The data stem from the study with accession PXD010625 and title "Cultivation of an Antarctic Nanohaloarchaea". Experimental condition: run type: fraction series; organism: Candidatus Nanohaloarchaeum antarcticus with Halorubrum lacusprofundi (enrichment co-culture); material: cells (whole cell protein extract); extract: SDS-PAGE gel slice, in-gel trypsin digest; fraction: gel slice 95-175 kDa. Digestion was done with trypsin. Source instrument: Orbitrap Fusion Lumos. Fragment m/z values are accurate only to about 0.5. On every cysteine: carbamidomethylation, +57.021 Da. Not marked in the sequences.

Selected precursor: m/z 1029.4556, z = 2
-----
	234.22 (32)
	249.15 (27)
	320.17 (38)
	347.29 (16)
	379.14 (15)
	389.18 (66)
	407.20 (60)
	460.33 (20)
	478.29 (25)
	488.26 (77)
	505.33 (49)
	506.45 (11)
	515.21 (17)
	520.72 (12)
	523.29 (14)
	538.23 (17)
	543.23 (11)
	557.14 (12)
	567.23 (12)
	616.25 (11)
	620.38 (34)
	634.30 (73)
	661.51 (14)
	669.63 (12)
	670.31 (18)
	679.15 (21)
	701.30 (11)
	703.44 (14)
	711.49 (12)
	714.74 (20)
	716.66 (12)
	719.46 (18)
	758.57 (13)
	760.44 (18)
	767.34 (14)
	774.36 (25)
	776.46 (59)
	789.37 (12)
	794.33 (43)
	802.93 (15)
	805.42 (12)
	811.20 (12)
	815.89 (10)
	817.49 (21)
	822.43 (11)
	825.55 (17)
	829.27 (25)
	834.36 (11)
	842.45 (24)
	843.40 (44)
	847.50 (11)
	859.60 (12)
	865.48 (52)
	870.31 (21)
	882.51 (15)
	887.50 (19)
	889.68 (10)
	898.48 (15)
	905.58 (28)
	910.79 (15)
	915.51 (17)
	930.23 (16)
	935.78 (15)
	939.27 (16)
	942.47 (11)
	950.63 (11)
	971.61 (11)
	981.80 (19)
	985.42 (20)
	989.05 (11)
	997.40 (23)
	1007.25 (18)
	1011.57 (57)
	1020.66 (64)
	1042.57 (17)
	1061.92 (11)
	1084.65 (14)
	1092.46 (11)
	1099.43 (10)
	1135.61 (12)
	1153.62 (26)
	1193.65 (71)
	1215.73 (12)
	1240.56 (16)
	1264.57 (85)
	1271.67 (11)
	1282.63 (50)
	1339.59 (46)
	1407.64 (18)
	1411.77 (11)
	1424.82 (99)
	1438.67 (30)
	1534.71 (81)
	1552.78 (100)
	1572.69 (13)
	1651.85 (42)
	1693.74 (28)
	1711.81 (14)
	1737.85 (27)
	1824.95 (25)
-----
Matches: {"[-17.0265]-QHASVQCACQEGVDSAISK": "99%"}
Modifications: cyclisation to pyroglutamate on the N-terminus
Chemical formula: C82H132N26O32S2
Bonds covered: 14 of 18
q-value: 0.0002
Assigned peaks: 234.22 (y2) | 249.15 (b2) | 320.17 (b3) | 347.29 (y3) | 379.14 (a4) | 389.18 (b4-H2O) | 407.20 (b4) | 478.29 (a5) | 488.26 (b5-H2O) | 505.33 (y5) | 620.38 (y6) | 634.30 (b6) | 719.46 (y7) | 776.46 (y8) | 794.33 (b7) | 847.50 (b8-H2O) | 865.48 (b8) | 887.50 (y9-H2O) | 905.58 (y9) | 1020.66 (precursor-H2O²⁺) | 1153.62 (b10) | 1193.65 (y11) | 1264.57 (y12) | 1282.63 (b11) | 1339.59 (b12) | 1407.64 (y13-NH3) | 1424.82 (y13) | 1438.67 (b13) | 1552.78 (y14) | 1651.85 (y15) | 1693.74 (b16-H2O) | 1711.81 (b16) | 1824.95 (b17)